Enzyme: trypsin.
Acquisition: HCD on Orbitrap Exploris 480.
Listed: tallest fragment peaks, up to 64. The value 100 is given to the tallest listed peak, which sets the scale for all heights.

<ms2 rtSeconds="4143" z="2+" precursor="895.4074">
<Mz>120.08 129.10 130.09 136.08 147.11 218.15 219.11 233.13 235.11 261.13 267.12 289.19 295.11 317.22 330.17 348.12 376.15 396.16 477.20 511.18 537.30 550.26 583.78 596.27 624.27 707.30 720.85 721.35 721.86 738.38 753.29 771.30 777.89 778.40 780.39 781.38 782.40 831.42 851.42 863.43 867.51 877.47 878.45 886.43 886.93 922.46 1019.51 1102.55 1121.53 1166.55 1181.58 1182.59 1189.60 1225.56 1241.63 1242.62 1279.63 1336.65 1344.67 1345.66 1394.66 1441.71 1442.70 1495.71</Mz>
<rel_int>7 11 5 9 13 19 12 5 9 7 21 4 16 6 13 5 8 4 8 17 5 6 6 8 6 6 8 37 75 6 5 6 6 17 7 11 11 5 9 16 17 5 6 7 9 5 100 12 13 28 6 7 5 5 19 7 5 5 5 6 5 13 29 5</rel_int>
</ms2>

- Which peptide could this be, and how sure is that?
  YMTDIM(+15.99)PAANETFAAK
Conf.: 99%

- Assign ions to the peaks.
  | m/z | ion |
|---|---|
| 120.08 | Imm-F |
| 129.10 | y_1-H2O |
| 130.09 | y_1-NH3 |
| 136.08 | Imm-Y |
| 147.11 | y_1 |
| 218.15 | y_2 |
| 267.12 | a_2 |
| 289.19 | y_3 |
| 295.11 | b_2 |
| 348.12 | int(MTD) |
| 376.15 | int(DIM(+15.99)) |
| 396.16 | b_3 |
| 477.20 | int(TDIM(+15.99)) |
| 511.18 | b_4 |
| 537.30 | y_5 |
| 583.78 | y_11 2+ |
| 596.27 | a_5 |
| 624.27 | b_5 |
| 707.30 | b_6-CH4SO |
| 753.29 | b_6-H2O |
| 771.30 | b_6 |
| 780.39 | y_7 |
| 851.42 | y_8 |
| 922.46 | y_9 |
| 1019.51 | y_10 |
| 1102.55 | y_11-CH4SO |
| 1166.55 | y_11 |
| 1279.63 | y_12 |
| 1394.66 | y_13 |
| 1495.71 | y_14 |

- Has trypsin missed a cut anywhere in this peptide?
  The peptide contains none.

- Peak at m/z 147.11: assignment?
  m/z 147.11 is y_1: the last residue (K), charge 1+.

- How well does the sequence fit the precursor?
  The error is -3.4 ppm relative to the theoretical m/z of 895.4104.